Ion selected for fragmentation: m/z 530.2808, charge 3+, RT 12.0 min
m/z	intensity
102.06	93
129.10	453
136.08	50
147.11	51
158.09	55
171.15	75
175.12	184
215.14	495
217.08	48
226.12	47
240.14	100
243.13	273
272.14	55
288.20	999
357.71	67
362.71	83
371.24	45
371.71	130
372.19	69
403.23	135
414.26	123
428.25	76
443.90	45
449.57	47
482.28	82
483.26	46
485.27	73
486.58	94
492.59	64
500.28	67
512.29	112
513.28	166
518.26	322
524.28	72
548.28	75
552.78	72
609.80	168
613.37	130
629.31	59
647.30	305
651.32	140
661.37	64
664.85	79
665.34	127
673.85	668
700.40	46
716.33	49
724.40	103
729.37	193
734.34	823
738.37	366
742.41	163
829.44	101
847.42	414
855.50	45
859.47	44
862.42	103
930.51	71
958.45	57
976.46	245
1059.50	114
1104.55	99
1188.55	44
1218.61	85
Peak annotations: 175.12 [y1 +R], 288.20 [y2 +L], 403.23 [y3 +D], 518.26 [y4 +D], 647.30 [y5 +E], 734.34 [y6 +S], 847.42 [y7 +L], 976.46 [y8 +E], 1104.55 [y9 +K], 552.78 [y9^2], 1218.61 [y10 +N], 609.80 [y10^2], 673.85 [y11^2 +K], 449.57 [y11^3], 738.37 [y12^2 +E], 492.59 [y12^3], 243.13 [b2 +LE], 485.27 [b4 +KN], 613.37 [b5 +K], 742.41 [b6 +E], 371.71 [b6^2], 855.50 [b7 +L], 428.25 [b7^2], 651.32 [b11^2], 158.09 [y1-NH3], 716.33 [y6-H2O], 958.45 [y8-H2O], 664.85 [y11-H2O^2], 665.34 [y11-NH3^2], 729.37 [y12-H2O^2], 724.40 [b6-H2O], 362.71 [b6-H2O^2], 215.14 [a2], 524.28 [precursor-H2O^3], 217.08 [internal SE], 371.24 [internal KNK], 372.19 [internal EKN], 500.28 [internal EKNK], 102.06 [E immonium]
Rank 1: LEKNKELSEDDLR
Certainty: confident, 99%
PTMs: none
Elemental formula: C66H113N19O26
Explained intensity: 77%
Bond coverage: 12 of 12
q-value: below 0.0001
Source protein: Ribosome-recycling factor (frr, Q72DQ9)
Protein's organism: Nitratidesulfovibrio vulgaris

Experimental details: Organisms in this study: Nitratidesulfovibrio vulgaris str. Hildenborough and Methanococcus maripaludis S2. The sample: material: whole cells; medium: CCMA medium, anaerobic, 37 °C; time: stationary phase. The protein sample was treated with trypsin for digestion. The measurements used Orbitrap Exploris 480 as the mass spectrometer and HCD for fragmentation.